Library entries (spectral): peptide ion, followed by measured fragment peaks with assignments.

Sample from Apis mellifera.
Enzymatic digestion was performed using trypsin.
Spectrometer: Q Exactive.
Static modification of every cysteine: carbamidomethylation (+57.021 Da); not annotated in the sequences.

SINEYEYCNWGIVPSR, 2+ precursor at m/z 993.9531
```
126.056:7
136.061:6
136.076:25 "imm. Y"
138.055:7
152.057:7
159.091:25 "imm. W"
173.128:23 "a(2)"
175.118:23 "y(1)"
201.123:5 "b(2)"
226.082:10 "int NE-H2O"
244.093:10 "int NE"
251.102:25
259.092:8
293.114:10 "int EY"
315.166:8 "b(3)"
359.204:100 "y(3)"
437.201:6
458.270:32 "y(4)"
545.418:8
551.262:12
594.785:8
596.341:10
628.380:15 "y(6)"
711.220:15
906.409:9
908.427:10
923.391:11
1088.522:33 "y(9)"
1251.577:54 "y(10)"
1380.624:20 "y(11)"
1410.839:11
1543.684:14 "y(12)"
```
Probability: 99%

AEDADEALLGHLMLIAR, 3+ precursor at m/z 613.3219
```
110.071:12 "imm. H"
120.081:28
129.066:2
129.102:19
130.087:2
132.081:2
136.075:13
143.118:2
147.113:6
155.081:3
158.092:2 "y(1)-NH3"
159.077:3
169.134:2
173.092:14 "a(2)"
173.128:2
175.119:13 "y(1)"
183.149:3
193.097:3
197.128:2
199.180:3
201.087:9 "b(2)"
201.123:6
211.144:2
221.086:2
226.117:2
229.118:2
229.166:2
241.094:2
242.148:3
243.136:2
244.165:3
245.077:4
246.157:2 "y(2)"
259.123:3
265.165:2
272.173:2
308.169:2 "int LGH"
316.111:11 "b(3)"
317.176:15
355.070:4
358.066:12
392.293:32
410.304:33
428.315:46
431.149:2
445.322:2
446.326:100
502.175:2 "b(5)"
518.305:2
532.287:4
559.357:8
577.365:15
595.378:30
603.365:9 "y(5)"
623.364:3
653.290:4
711.134:10
713.128:16
716.440:11 "y(6)"
724.316:3
853.503:4 "y(7)"
910.528:27 "y(8)"
1023.612:25 "y(9)"
1136.700:4 "y(10)"
```
Probability: 99%

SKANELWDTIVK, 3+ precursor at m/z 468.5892
```
110.072:26
120.081:43
129.102:72 "y(1)-H2O"
130.066:8
130.086:27 "y(1)-NH3"
132.081:12
136.076:41
147.113:38 "y(1)"
155.081:6
159.092:100 "imm. W"
170.060:15
171.077:8
175.119:32
183.149:5
186.088:6
187.144:7
197.128:6
215.139:19
233.128:7
242.114:8
246.182:28 "y(2)"
258.144:6
260.197:6
269.159:6 "b(3)-H2O"
272.175:6
274.188:8
300.169:5
312.156:26 "int DTI-H2O"
315.129:20 "int ANE"
330.165:9 "int DTI"
359.266:6 "y(3)"
373.167:17
385.151:7 "int WDT-H2O"
386.225:8
399.166:22
403.161:21 "int WDT"
411.245:8
415.192:6
422.208:6
447.203:5
448.206:12
451.229:8
460.312:11 "y(4)"
470.241:6
471.219:8
498.238:7
503.248:6
512.249:20 "b(5)-H2O"
513.241:7
515.959:6
530.257:32 "b(5)"
556.288:7
564.313:23
575.337:29 "y(5)"
643.341:13 "b(6)"
669.369:12
674.388:11
695.361:25
707.853:7
724.431:6
761.415:58 "y(6)"
782.471:7
821.490:10
823.395:9
```
Probability: 99%